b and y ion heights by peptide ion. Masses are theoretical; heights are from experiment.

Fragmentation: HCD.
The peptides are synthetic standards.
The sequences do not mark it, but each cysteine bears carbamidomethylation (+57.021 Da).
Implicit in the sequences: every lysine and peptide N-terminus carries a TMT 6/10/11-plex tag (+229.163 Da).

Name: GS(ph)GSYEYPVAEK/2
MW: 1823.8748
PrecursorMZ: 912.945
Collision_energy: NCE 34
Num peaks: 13
287.19 24 b1
376.28 95 y1
454.19 11 b2
505.32 27 y2
576.36 52 y3
675.42 8 y4
772.48 100 y5
890.35 14 b6
935.54 25 y6
1053.41 7 b7
1064.58 9 y7
1227.65 7 y8
1371.70 8 y10

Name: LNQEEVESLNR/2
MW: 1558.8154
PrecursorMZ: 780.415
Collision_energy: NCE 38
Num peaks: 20
175.12 100 y1
289.16 16 y2
343.25 74 b1
402.25 12 y3
457.30 43 b2
489.28 80 y4
585.36 28 b3
618.32 12 y5
714.40 35 b4
717.39 24 y6
843.44 60 b5
846.43 17 y7
942.51 22 b6
975.47 11 y8
1071.55 19 b7
1103.53 7 y9
1158.58 12 b8
1217.58 18 y10
1271.67 2 b9
1385.71 9 b10

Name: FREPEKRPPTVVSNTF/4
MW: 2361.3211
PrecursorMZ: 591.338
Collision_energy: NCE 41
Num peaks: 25
166.09 100 y1
267.13 20 y2
267.17 10 b2^2
331.69 10 b3^2
377.24 5 b1
444.74 4 b5^2
467.95 3 b7^3
492.29 5 y11^3
532.65 1 b9^3
533.34 5 b2
535.31 7 y12^3
566.33 10 b10^3
599.36 20 b11^3
623.37 24 b6^2
632.38 13 b12^3
661.39 13 b13^3
662.38 9 b3
699.41 26 b14^3
701.42 5 b7^2
798.47 1 b9^2
849.00 2 b10^2
888.48 4 b5
898.53 3 b11^2
991.58 2 b13^2
1048.60 2 b14^2